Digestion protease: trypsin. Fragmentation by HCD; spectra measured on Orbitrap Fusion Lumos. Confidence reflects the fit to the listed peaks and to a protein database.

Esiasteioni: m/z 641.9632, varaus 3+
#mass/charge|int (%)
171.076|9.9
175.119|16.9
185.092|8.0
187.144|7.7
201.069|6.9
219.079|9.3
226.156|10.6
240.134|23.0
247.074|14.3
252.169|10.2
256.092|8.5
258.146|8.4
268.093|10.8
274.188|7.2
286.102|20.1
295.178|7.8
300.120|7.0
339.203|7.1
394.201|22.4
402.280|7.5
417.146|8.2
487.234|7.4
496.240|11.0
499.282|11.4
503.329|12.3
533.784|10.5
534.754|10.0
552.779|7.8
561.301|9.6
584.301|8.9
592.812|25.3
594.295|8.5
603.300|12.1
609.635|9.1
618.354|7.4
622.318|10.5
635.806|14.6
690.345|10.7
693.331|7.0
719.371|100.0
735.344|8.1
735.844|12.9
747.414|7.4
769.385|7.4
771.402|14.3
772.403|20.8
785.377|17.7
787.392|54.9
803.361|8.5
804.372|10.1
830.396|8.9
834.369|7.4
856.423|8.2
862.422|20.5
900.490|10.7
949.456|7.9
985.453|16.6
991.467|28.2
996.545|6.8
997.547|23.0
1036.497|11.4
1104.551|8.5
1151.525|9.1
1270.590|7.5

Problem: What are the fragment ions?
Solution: 175.119 [y1 +R], 561.301 [y4 +KEE], 690.345 [y5 +E], 787.392 [y6 +P], 394.201 [y6²⁺], 258.146 [b2 +EK], 769.385 [y6-H2O], 856.423 [y7-H3PO4], 985.453 [y8-H3PO4], 735.344 [y13-H3PO4²⁺], 240.134 [b2-H2O], 339.203 [b3-H2O], 735.844 [y13-H3PO4²⁺ iso1]

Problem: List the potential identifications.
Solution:
* EKVAENGLES(ph)PEKEER (confident)

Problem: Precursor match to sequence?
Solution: That is an error of +2.9 ppm, since the calculated m/z is 641.9614.